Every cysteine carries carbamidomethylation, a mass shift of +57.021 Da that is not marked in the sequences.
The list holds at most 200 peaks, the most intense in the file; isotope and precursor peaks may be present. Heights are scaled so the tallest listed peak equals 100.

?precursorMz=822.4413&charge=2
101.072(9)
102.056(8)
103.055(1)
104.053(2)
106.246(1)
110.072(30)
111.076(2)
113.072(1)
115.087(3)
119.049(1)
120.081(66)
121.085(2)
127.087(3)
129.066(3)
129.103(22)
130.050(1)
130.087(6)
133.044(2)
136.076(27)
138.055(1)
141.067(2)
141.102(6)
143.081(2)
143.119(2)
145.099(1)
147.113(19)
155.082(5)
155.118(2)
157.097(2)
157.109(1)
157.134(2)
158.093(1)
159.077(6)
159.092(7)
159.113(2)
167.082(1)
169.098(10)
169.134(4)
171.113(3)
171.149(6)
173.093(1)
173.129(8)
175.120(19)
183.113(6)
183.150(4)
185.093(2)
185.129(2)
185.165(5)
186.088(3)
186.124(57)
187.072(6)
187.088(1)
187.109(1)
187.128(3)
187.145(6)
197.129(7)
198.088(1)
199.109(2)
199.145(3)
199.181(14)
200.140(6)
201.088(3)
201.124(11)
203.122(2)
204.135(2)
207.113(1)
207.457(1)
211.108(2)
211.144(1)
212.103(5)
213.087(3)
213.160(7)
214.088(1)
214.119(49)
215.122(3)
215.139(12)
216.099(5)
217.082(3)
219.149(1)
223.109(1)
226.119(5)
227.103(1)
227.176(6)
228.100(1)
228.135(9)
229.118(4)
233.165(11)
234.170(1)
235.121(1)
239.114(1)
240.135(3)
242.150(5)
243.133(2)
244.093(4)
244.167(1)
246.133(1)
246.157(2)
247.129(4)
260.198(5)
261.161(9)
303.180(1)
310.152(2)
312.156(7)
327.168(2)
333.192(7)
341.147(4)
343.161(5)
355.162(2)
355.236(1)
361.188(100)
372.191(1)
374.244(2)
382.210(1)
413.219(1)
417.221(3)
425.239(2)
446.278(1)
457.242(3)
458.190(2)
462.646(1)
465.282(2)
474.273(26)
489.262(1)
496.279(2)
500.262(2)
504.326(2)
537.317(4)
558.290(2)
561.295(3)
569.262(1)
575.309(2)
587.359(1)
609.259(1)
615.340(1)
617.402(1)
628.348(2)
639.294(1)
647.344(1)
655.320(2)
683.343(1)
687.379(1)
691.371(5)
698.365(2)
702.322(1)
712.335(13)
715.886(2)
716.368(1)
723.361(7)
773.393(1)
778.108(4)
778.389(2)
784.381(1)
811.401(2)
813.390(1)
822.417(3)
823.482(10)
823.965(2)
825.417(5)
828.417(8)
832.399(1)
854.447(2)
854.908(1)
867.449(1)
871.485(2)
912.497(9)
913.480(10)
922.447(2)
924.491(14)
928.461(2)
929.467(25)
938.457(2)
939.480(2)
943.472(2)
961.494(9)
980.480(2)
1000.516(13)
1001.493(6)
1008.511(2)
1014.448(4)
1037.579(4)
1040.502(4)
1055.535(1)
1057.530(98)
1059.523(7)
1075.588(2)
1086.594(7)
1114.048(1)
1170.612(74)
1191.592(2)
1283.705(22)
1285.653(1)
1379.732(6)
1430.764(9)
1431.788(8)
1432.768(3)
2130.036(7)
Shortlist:
1. NVFIIGATNRPDVLD - almost certain, 99%
Mods: none; Formula: C73H118N20O23; Error: +0.1 ppm; Share of listed intensity explained: 57%; Bonds covered: 9 of 14; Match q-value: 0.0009; Source protein: Valosin-containing protein homolog (Tb10.70.1190, Q38B27); Cleavage: one end was not made by the enzyme; Residues whose order the peaks leave open: N1-V2, N9-R10, P11-V13, L14-D15
Peak labels: 247.129 -> y2, 828.417 -> y7, 929.467 -> y8, 1000.516 -> y9, 1057.530 -> y10, 1170.612 -> y11, 1283.705 -> y12, 1430.764 -> y13, 715.886 -> y13++, 214.119 -> b2, 361.188 -> b3, 474.273 -> b4, 587.359 -> b5, 1086.594 -> b10, 229.118 -> y2-H2O, 811.401 -> y7-NH3, 1040.502 -> y10-NH3, 457.242 -> b4-NH3, 912.497 -> b9-H2O, 913.480 -> b9-NH3, 1379.732 -> b13-H2O, 186.124 -> a2, 333.192 -> a3, 446.278 -> a4, 101.072 -> int(GA-CO), 129.066 -> int(GA), 143.119 -> int(IG-CO), 145.099 -> int(AT-CO), 155.082 -> int(AT-H2O), 171.113 -> int(IG), 173.093 -> int(AT), 185.093 -> int(PD-CO), 185.165 -> int(VL-CO), 198.088 -> int(TN-H2O), 199.181 -> int(II-CO), 213.087 -> int(PD), 213.160 -> int(VL), 216.099 -> int(TN), 227.176 -> int(II), 233.165 -> int(FI-CO), 242.150 -> int(IGA), 261.161 -> int(FI), 312.156 -> int(PDV), 355.236 -> int(IIGA), 374.244 -> int(FII), 425.239 -> int(PDVL), 120.081 -> imm(F), 121.085 -> imm(F) M+1, 214.088 -> int(PD) M+1, 215.122 -> b2 M+1, 234.170 -> int(FI-CO) M+1

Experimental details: Source species: Trypanosoma brucei. Recorded for this sample: material: cells; time: bloodstream form. The protein sample was treated with trypsin for digestion. Instrument used: Q Exactive. Charge deconvolution was applied to those fragments whose charge was readable.